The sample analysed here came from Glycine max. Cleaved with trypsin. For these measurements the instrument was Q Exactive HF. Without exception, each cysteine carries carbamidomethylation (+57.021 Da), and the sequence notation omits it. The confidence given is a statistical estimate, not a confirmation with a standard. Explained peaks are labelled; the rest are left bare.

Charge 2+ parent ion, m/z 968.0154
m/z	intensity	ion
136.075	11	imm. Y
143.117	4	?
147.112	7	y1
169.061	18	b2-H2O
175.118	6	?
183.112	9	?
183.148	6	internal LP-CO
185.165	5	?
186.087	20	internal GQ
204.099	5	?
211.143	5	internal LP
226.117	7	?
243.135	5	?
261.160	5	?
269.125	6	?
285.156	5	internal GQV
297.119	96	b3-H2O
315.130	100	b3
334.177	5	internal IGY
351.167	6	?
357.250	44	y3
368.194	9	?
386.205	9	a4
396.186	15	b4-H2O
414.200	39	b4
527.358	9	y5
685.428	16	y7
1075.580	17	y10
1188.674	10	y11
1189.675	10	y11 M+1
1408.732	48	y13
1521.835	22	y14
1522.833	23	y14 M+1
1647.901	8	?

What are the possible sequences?
- EGQVIGYLDQFGTGLPIK, probability 99%